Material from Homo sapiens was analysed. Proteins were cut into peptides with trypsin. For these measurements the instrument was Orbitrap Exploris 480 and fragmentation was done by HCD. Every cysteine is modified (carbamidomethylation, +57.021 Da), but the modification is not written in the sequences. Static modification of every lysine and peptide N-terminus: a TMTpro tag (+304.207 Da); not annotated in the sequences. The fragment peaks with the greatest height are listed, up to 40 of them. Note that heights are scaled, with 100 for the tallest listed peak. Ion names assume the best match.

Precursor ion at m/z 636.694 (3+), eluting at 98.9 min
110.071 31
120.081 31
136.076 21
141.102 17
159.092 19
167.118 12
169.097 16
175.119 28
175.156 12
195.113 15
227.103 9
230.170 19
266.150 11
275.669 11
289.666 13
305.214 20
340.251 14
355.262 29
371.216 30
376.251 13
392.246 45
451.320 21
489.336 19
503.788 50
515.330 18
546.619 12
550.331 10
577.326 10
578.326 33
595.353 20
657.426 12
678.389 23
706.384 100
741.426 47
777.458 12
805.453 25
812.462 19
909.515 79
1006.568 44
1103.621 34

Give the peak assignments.
- 175.119: y_1
- 515.330: y_4
- 741.426: y_6
- 371.216: y_6^2
- 812.462: y_7
- 909.515: y_8
- 1006.568: y_9
- 503.788: y_9^2
- 1103.621: y_10
- 392.246: b_1
- 578.326: b_2
- 706.384: b_3
- 805.453: b_4
- 550.331: a_2
- 678.389: a_3
- 777.458: a_4
- 141.102: PA-28 internal
- 167.118: PP-28 internal
- 169.097: PA internal
- 195.113: PP internal
- 227.103: PE internal
- 266.150: PPA internal
- 159.092: W immonium
- 305.214: cleaved tag

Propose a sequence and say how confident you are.
SWQVPPPAPEVQIR
P(correct): 0.99

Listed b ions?
b1, b2, b3 and b4.

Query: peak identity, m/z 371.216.
At m/z 371.216 the ion is y_6^2, which denotes the last 6 residues (PEVQIR), charge 2+.

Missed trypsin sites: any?
No, none.

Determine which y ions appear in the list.
y1, y4, y6, y7, y8, y9 and y10.